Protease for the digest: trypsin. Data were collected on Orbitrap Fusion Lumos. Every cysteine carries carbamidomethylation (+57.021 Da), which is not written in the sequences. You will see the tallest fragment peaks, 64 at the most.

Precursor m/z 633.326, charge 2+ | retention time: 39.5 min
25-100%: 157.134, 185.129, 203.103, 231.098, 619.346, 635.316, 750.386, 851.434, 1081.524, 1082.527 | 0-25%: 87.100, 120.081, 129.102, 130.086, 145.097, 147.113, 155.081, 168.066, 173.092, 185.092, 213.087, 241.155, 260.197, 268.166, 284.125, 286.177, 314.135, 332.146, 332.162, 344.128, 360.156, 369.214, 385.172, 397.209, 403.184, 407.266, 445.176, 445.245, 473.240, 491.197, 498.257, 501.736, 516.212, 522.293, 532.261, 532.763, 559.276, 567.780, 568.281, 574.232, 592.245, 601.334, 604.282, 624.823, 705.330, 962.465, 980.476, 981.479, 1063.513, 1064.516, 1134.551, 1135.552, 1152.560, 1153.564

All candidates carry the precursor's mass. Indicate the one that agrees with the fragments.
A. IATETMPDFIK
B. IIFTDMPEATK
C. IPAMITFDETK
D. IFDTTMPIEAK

The peptide is IATETMPDFIK (A).

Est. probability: 0.99
Identified fragments:
120.081	imm(F)
129.102	y1-H2O
130.086	y1-NH3
145.097	int AT-CO
147.113	y1
155.081	int AT-H2O
157.134	a2
173.092	int AT
185.092	int PD-CO
185.129	b2
203.103	int TE-CO
213.087	int PD
231.098	int TE
260.197	y2
268.166	b3-H2O
286.177	b3
314.135	int TET-H2O
332.146	int TET
344.128	int MPD
360.156	int PDF
397.209	b4-H2O
403.184	int ATET
407.266	y3
445.176	int TMPD
473.240	int PDFI
491.197	int MPDF
498.257	b5-H2O
522.293	y4
532.261	y9-H2O++
532.763	y9-H2O++ iso1
567.780	y10-H2O++
568.281	y10-H2O++ iso1
601.334	y5-H2O
619.346	y5
750.386	y6
851.434	y7
962.465	y8-H2O
980.476	y8
981.479	y8 iso1
1063.513	y9-H2O
1064.516	y9-H2O iso1
1081.524	y9
1082.527	y9 iso1
1134.551	y10-H2O
1135.552	y10-H2O iso1
1152.560	y10
1153.564	y10 iso1